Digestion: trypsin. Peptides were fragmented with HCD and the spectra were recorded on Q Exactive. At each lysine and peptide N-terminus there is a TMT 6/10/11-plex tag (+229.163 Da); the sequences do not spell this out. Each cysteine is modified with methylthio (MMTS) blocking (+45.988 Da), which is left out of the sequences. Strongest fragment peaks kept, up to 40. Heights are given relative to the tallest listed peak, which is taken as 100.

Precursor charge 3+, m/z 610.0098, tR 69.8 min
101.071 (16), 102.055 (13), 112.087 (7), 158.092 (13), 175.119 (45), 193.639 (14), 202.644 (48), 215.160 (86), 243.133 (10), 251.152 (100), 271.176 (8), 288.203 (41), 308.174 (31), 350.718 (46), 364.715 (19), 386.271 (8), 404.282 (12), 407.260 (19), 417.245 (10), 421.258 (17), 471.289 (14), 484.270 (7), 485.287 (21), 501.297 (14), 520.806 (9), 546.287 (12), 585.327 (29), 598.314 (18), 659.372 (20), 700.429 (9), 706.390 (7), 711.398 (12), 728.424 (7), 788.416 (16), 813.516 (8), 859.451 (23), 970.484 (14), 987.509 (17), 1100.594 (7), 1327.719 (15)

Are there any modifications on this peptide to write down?
Modifications to report: none.

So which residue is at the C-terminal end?
Arginine, written R.

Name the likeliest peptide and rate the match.
EQQLRRELEEIR (confidence 90%)

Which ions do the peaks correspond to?
| m/z | ion |
|---|---|
| 101.071 | imm. Q |
| 102.055 | imm. E |
| 112.087 | imm. R-NH3 |
| 158.092 | y1-NH3 |
| 175.119 | y1 |
| 271.176 | y2-NH3 |
| 288.203 | y2 |
| 417.245 | y3 |
| 520.806 | b6 2+ |
| 546.287 | y4 |
| 585.327 | b7 2+ |
| 659.372 | y5 |
| 706.390 | b9 2+ |
| 728.424 | b4 |
| 788.416 | y6 |